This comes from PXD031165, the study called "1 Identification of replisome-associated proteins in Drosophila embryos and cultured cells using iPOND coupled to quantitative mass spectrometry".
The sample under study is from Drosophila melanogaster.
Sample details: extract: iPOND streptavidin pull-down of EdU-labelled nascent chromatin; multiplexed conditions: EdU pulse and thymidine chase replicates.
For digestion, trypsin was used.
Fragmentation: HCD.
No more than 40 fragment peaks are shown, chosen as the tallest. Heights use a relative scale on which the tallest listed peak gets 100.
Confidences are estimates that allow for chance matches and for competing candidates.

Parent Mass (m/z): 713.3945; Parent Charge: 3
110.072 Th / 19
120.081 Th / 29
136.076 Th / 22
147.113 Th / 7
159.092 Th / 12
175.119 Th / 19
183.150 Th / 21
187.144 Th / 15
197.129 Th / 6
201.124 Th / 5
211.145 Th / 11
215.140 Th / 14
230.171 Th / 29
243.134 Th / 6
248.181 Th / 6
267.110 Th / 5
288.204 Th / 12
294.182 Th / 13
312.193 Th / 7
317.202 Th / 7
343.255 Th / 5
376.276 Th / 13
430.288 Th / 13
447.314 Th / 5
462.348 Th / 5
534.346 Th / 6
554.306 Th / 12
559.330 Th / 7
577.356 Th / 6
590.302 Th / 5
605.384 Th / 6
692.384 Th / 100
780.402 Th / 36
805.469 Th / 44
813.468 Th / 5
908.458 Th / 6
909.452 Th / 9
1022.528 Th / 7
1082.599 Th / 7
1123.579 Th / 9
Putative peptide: (tmt)-SLFDLPLTIEPEHELR (prob. 99%)
Precursor error: -0.3 ppm
Intensity explained: 79%
Backbone bonds with an ion: 12 of 15
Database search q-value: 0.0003
Species: Drosophila melanogaster
Order not shown by the fragments: P6-L7, P11-E12, H13-E14
Interpreted peaks: 110.072 is imm(H), 120.081 is imm(F), 175.119 is y1, 183.150 is int LP-CO, 187.144 is int LT-CO, 197.129 is int LT-H2O, 211.145 is int LP, 215.140 is int LT, 230.171 is cleaved tag, 243.134 is int IE, 267.110 is int EH, 288.204 is y2, 294.182 is int PLT-H2O, 312.193 is int PLT, 317.202 is b1, 430.288 is b2, 554.306 is y4, 577.356 is b3, 692.384 is b4, 780.402 is y6, 805.469 is b5, 909.452 is y7, 1022.528 is y8, 1123.579 is y9